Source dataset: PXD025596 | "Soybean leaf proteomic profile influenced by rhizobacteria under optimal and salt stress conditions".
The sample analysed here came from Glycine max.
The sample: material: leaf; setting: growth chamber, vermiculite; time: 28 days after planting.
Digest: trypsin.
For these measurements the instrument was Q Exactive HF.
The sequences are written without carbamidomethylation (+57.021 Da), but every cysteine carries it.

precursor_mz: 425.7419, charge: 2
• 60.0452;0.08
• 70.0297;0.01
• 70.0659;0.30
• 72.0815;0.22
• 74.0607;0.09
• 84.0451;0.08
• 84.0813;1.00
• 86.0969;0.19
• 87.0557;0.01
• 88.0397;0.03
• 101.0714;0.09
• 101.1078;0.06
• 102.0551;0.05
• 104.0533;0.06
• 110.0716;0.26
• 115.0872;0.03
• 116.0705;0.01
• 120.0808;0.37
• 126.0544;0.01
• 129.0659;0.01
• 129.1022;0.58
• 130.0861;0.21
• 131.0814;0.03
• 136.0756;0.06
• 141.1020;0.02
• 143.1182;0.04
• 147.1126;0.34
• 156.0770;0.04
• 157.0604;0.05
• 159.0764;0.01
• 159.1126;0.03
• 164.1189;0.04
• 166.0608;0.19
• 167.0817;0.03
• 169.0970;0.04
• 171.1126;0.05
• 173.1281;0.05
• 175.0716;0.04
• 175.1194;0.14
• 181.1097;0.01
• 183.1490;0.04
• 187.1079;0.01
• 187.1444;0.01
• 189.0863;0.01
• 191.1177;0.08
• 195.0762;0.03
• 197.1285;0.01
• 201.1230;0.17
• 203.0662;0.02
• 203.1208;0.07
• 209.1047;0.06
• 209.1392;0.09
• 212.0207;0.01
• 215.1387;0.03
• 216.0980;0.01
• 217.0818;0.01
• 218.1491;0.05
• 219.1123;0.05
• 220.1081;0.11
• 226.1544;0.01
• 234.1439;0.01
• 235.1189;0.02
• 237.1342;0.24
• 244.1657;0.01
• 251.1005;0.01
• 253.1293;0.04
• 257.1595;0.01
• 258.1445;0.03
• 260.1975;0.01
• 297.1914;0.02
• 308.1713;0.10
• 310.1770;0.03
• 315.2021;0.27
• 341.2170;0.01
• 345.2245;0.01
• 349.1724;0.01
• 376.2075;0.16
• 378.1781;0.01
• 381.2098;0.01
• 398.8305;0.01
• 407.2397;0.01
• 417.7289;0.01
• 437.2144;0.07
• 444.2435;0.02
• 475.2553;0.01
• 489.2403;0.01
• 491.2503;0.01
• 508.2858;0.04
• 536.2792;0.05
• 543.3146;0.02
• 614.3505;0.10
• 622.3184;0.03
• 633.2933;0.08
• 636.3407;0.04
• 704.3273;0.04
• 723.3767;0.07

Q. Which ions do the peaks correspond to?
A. K-NH3 immonium (84.08) | y1-H2O (129.10) | y1 (147.11) | P immonium (70.07) | y3 (315.20) | H immonium (110.07) | b2 (237.13) | V immonium (72.08) | y1-NH3 (130.09) | y2-NH3 (201.12) | y7 2+ (376.21) | b3 (308.17) | y6 (614.35) | a2 (209.14) | E-H2O immonium (84.05) | int. HAVE (437.21) | K immonium (101.11) | E immonium (102.06) | y2 (218.15) | b5 (536.28) | a5 (508.29) | y4 (444.24) | y5 (543.31) | y3-H2O (297.19) | b4 (407.24)

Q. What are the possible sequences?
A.
1. VHAVEPAK (0.99)

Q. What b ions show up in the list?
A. b2, b3, b4 and b5.

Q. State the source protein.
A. NmrA-like domain-containing protein (LOC100813308, I1K7Q8), residues 120 to 127 (shared; other genes: 1).